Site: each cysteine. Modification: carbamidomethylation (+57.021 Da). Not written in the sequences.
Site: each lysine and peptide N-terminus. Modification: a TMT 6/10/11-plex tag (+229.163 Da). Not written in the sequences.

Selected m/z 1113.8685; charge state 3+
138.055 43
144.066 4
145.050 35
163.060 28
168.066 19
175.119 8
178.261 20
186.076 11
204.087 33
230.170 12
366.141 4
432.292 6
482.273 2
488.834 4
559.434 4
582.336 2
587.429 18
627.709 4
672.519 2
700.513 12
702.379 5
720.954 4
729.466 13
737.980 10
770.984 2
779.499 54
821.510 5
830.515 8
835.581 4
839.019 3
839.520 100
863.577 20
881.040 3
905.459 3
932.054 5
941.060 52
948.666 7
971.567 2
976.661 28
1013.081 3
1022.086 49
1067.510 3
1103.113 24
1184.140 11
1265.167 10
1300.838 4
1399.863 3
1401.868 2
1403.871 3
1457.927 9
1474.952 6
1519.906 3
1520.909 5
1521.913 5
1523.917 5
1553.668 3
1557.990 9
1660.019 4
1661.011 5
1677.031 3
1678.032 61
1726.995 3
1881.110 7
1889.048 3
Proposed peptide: KIYIPLN(HexNAc2Hex9)R (90%)
Modifications: an N-glycan of composition HexNAc2Hex9 on N7 | Molecular formula: C134[13C]8H237N17[15N]2O70 | Theoretical neutral mass: 3338.5779 Da | Precursor error: +1.7 ppm | Explained intensity: 68% | Organism: Cricetulus griseus
Peaks accounted for: y1 at 175.119; b1 at 587.429; b2 at 700.513; b3 at 863.577; b3^2+ at 432.292; b4 at 976.661; b4^2+ at 488.834; b7 at 1300.838; y4-NH3 at 482.273; a1 at 559.434; a2 at 672.519; a3 at 835.581; a4 at 948.666; HexNAc fragment oxonium at 138.055; HexNAc fragment oxonium at 144.066; HexNAc-2H2O oxonium at 168.066; HexNAc-H2O oxonium at 186.076; HexNAc oxonium at 204.087; HexHexNAc oxonium at 366.141; Y2^3+ at 627.709; Y0^2+ at 737.980; Y1^2+ at 839.520; Y2^2+ at 941.060; Y3^2+ at 1022.086; Y4^2+ at 1103.113; Y5^2+ at 1184.140; Y0 at 1474.952; Y1 at 1678.032; Y2 at 1881.110; whole tag at 230.170

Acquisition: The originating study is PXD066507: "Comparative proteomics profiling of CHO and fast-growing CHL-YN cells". The analysed material came from Cricetulus griseus. Proteins were proteolysed with trypsin. Fragmentation: HCD; instrument: Orbitrap Fusion Lumos.